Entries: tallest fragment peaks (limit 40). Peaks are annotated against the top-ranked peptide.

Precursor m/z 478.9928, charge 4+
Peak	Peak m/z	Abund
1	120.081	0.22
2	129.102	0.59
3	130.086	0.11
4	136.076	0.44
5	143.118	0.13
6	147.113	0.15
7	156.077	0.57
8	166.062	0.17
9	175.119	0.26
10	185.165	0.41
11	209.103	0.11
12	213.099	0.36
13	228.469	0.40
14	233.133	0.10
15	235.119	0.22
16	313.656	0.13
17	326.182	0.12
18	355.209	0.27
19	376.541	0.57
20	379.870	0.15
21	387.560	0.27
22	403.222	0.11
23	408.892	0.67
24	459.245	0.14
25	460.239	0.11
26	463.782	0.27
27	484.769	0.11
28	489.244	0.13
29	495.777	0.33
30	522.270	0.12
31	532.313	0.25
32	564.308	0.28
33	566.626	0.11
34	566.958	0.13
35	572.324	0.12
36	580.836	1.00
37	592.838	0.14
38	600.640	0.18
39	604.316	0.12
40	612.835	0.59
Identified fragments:
* 156.077 = y1
* 213.099 = y2
* 326.182 = y3
* 489.244 = y4
* 313.656 = y5++
* 566.626 = y14+++
* 136.076 = Imm-Y
* 566.958 = y14+++ iso1
Candidate: NTLRLEKEESSHYIGH (confidence 90%)
Modifications: none
Molecular formula: C82H129N25O28
Share of listed intensity explained: 19%
Cleavages seen: 6 of 15
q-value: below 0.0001
From protein: G2/M phase-specific E3 ubiquitin-protein ligase (G2E3, Q7L622)
Protein positions: 691-706
Taxon: Homo sapiens
Measured neutral mass: 1911.942 Da
Order taken from the database: N1-T2, L3-S11

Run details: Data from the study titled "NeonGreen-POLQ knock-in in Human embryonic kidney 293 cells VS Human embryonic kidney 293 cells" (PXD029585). The sample was taken from Homo sapiens. Cleavage enzyme: trypsin. Precursors were fragmented using HCD; instrument: Orbitrap Exploris 480.